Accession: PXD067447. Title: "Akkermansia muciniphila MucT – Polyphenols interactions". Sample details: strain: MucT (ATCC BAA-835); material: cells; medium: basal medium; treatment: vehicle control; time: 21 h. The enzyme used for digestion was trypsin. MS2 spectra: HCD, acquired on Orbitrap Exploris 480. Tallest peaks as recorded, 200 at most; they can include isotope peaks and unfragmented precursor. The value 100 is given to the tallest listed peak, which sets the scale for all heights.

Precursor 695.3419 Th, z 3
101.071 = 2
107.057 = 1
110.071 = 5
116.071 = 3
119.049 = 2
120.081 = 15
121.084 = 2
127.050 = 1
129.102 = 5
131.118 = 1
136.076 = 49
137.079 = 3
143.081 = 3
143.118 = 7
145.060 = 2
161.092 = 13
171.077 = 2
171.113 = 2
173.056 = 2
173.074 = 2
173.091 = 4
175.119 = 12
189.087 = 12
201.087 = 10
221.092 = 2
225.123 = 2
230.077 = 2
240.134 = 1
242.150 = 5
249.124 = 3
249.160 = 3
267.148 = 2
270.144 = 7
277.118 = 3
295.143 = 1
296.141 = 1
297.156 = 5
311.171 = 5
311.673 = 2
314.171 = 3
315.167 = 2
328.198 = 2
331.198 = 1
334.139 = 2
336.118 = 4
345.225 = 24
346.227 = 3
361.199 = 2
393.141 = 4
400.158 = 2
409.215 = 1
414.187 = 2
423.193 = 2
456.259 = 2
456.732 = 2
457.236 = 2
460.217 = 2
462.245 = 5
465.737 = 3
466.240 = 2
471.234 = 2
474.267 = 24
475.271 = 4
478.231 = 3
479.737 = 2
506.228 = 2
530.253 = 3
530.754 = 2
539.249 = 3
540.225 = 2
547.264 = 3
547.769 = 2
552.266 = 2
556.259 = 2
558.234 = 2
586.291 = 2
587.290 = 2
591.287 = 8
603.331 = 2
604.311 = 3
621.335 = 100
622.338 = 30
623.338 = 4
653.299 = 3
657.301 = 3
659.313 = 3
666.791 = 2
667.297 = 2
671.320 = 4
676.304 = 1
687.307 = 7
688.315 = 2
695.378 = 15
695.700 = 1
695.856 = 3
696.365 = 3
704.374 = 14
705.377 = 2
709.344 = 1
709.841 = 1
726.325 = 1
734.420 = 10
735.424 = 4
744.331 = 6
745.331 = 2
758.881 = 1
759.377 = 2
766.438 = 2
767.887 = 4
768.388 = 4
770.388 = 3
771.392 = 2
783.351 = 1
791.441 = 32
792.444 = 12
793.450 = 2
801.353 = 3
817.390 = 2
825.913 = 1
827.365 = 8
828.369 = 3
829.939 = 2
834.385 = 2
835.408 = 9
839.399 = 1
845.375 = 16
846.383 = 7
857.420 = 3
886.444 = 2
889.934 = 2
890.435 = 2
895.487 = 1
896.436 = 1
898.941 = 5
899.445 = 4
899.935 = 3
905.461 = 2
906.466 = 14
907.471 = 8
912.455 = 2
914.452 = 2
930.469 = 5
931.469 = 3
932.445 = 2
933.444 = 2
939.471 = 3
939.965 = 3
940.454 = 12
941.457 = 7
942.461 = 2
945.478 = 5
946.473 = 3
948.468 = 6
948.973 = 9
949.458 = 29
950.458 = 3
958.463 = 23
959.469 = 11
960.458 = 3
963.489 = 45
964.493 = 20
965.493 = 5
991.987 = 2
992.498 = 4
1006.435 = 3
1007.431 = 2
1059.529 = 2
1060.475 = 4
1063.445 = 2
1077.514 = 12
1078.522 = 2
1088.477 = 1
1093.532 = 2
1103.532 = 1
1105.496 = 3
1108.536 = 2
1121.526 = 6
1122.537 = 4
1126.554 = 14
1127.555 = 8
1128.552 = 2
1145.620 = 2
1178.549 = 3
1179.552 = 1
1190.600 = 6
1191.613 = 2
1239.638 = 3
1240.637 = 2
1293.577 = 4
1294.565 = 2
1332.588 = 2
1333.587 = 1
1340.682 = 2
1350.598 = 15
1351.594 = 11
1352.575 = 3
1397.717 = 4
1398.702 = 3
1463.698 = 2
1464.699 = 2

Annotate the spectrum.
175.119 (y1 +R), 345.225 (y3 +GI), 474.267 (y4 +E), 621.335 (y5 +F), 311.171 (y5^2), 734.420 (y6 +I), 791.441 (y7 +G), 906.466 (y8 +D), 963.489 (y9 +G), 1126.554 (y10 +Y), 1239.638 (y11 +L), 1340.682 (y12 +T), 1397.717 (y13 +G), 767.887 (y14^2 +H), 898.941 (y16^2 +FD), 948.468 (y17^2 +V), 991.987 (y18^2 +S), 189.087 (b2 +TS), 687.307 (b6), 744.331 (b7 +G), 845.375 (b8 +T), 423.193 (b8^2), 958.463 (b9 +L), 479.737 (b9^2), 1121.526 (b10 +Y), 1178.549 (b11 +G), 1293.577 (b12 +D), 1350.598 (b13 +G), 328.198 (y3-NH3), 456.259 (y4-H2O), 604.311 (y5-NH3), 945.478 (y9-H2O), 1108.536 (y10-H2O), 758.881 (y14-H2O^2), 759.377 (y14-NH3^2), 889.934 (y16-H2O^2), 939.471 (y17-H2O^2), 171.077 (b2-H2O), 270.144 (b3-H2O), 726.325 (b7-H2O), 827.365 (b8-H2O), 414.187 (b8-H2O^2), 940.454 (b9-H2O), 552.266 (b10-H2O^2), 1332.588 (b13-H2O), 666.791 (b13-H2O^2), 161.092 (a2), 659.313 (a6), 930.469 (a9), 1093.532 (a10), 143.118 (int GI-CO), 145.060 (int GD-CO), 171.113 (int GI), 173.056 (int GD), 221.092 (int YG), 230.077 (int GDG), 249.124 (int FE-CO), 277.118 (int FE), 334.139 (int FEG), 336.118 (int YGD), 393.141 (int YGDG), 110.071 (immonium H), 120.081 (immonium F), 136.076 (immonium Y), 121.084 (immonium F M+1), 137.079 (immonium Y M+1), 311.673 (y5^2 M+1), 346.227 (y3 M+1), 475.271 (y4 M+1), 622.338 (y5 M+1), 623.338 (y5 M+2), 667.297 (b13-H2O^2 M+1), 688.315 (b6 M+1), 735.424 (y6 M+1), 745.331 (b7 M+1), 768.388 (y14^2 M+1), 792.444 (y7 M+1), 793.450 (y7 M+2), 828.369 (b8-H2O M+1), 846.383 (b8 M+1), 890.435 (y16-H2O^2 M+1), 899.445 (y16^2 M+1), 907.471 (y8 M+1), 931.469 (a9 M+1), 939.965 (y17-H2O^2 M+1), 941.457 (b9-H2O M+1), 942.461 (b9-H2O M+2), 946.473 (y9-H2O M+1), 948.973 (y17^2 M+1), 959.469 (b9 M+1), 964.493 (y9 M+1), 965.493 (y9 M+2), 992.498 (y18^2 M+1), 1122.537 (b10 M+1), 1127.555 (y10 M+1), 1128.552 (y10 M+2), 1179.552 (b11 M+1), 1240.637 (y11 M+1), 1333.587 (b13-H2O M+1), 1351.594 (b13 M+1)

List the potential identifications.
TSVFDHGTLYGDGIFEGIR, 0.99
Looks chimeric with: AELQNMLETWR/2 at m/z 695.85, with 201.087 (b2), 314.171 (b3), 361.199 (y2), 462.245 (y3), 591.287 (y4), 704.374 (y5), 835.408 (y6), 949.458 (y7), 1077.514 (y8), 1190.600 (y9)